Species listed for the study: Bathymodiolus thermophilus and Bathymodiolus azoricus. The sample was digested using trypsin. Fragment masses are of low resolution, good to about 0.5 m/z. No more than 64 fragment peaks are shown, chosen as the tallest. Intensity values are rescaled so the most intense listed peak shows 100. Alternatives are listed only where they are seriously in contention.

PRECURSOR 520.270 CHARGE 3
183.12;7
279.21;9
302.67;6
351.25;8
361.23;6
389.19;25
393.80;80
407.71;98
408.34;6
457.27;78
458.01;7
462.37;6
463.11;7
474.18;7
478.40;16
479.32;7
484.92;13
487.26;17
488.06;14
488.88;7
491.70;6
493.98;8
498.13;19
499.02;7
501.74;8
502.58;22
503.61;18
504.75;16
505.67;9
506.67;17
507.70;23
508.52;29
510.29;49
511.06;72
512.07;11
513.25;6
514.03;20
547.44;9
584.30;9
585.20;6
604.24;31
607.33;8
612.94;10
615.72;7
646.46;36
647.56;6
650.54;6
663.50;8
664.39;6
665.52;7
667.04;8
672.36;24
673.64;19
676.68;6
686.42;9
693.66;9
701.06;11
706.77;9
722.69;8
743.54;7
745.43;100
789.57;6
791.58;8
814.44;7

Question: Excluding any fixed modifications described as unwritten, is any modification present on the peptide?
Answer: Yes. Modification list: oxidation on M5.

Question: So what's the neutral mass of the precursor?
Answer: Computed: 1557.788 Da. Method: (m/z − 1.00728) × 3.

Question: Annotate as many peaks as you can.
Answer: 745.43 = y7, 407.71 = b7 2+, 457.27 = b4 or b8 2+, 646.46 = y6, 604.24 = b5, 506.67 = b9 2+, 478.40 = y9 2+, 706.77 = b13 2+, 547.44 = y5, 663.50 = b12 2+, 351.25 = b6 2+, 722.69 = y13 2+, 814.44 = b7, 647.56 = y6 iso1, 302.67 = b5 2+

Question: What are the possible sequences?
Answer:
#1 DHGFM[Oxidation]PIVVDVVSK - high, 98%